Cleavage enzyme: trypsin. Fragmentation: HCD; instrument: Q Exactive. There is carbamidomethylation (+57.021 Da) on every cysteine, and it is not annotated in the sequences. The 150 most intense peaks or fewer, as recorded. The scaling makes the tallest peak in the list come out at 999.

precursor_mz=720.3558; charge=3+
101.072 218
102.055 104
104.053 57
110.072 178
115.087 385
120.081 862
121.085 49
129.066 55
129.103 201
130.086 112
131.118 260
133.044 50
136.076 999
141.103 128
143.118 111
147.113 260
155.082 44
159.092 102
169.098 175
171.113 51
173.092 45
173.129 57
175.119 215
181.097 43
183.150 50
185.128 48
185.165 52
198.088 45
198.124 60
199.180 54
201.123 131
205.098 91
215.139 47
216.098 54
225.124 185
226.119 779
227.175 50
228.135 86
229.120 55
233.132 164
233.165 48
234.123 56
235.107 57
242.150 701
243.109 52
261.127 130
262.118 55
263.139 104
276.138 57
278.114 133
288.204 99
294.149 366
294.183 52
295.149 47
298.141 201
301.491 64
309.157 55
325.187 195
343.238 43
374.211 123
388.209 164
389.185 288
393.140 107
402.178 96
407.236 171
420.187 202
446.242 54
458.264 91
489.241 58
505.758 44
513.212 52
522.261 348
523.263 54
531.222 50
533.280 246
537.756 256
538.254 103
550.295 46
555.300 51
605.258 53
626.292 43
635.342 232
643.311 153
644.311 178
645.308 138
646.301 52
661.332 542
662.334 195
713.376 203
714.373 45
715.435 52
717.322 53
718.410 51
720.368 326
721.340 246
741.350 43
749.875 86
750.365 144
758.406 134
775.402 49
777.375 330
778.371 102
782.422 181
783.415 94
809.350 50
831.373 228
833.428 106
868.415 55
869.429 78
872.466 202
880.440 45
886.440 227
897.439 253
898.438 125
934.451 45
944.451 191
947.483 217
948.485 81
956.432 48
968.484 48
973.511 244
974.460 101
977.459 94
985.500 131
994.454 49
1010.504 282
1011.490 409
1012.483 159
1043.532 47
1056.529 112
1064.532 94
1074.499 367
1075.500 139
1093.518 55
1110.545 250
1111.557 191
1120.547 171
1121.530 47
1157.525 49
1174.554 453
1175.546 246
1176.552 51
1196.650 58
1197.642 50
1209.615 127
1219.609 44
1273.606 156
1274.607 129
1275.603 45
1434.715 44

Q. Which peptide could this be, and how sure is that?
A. LQFGSQPQVYNDFLDIM(ox)K
Confidence: 99%

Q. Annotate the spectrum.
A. 101.07 -> imm. Q, 104.05 -> imm. M, 120.08 -> imm. F, 121.09 -> imm. F M+1, 129.10 -> y1-H2O, 130.09 -> y1-NH3, 136.08 -> imm. Y, 147.11 -> y1, 198.09 -> int. SQ-H2O, 198.12 -> int. QP-CO, 201.12 -> int. LD-CO, 205.10 -> int. FG, 216.10 -> int. SQ, 225.12 -> b2-NH3, 226.12 -> int. QP, 228.14 -> int. QV, 229.12 -> int. LD, 233.13 -> int. IM(ox)-CO, 242.15 -> b2, 261.13 -> int. IM(ox), 263.14 -> int. VY, 276.14 -> y2-H2O, 278.11 -> int. YN, 294.15 -> y2, 295.15 -> y2 M+1, 325.19 -> int. PQV, 393.14 -> int. YND, 407.24 -> y3, 420.19 -> int. QFGS, 446.24 -> b4, 458.26 -> y4-CH4SO, 489.24 -> int. LDIM(ox), 522.26 -> y4, 523.26 -> y4 M+1, 533.28 -> b5, 635.34 -> y5, 643.31 -> b6-H2O, 644.31 -> b6-NH3, 661.33 -> b6, 662.33 -> b6 M+1, 717.32 -> int. PQVYND, 718.41 -> y6-CH4SO, 741.35 -> b7-NH3, 749.88 -> y12 2+, 782.42 -> y6, 868.42 -> b8-H2O, 869.43 -> b8-NH3, 886.44 -> b8, 897.44 -> y7, 898.44 -> y7 M+1, 947.48 -> y8-CH4SO, 948.49 -> y8-CH4SO M+1, 968.48 -> b9-NH3, 985.50 -> b9, 994.45 -> y8-NH3, 1011.49 -> y8, 1110.55 -> y9-CH4SO, 1111.56 -> y9-CH4SO M+1, 1157.53 -> y9-NH3, 1174.55 -> y9, 1209.62 -> y10-CH4SO, 1273.61 -> y10, 1274.61 -> y10 M+1, 1275.60 -> y10 M+2

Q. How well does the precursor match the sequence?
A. By calculation the m/z is 720.3541, which means an error of +2.4 ppm.

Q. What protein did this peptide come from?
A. Paired amphipathic helix protein Sin3a (SIN3A, Q96ST3, Homo sapiens), residues 135 to 152; it is shared, with other genes numbering 6.

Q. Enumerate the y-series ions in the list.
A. y1, y2, y3, y4, y5, y6, y7, y8, y9, y10 and y12.

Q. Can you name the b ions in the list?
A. b2, b4, b5, b6, b8 and b9.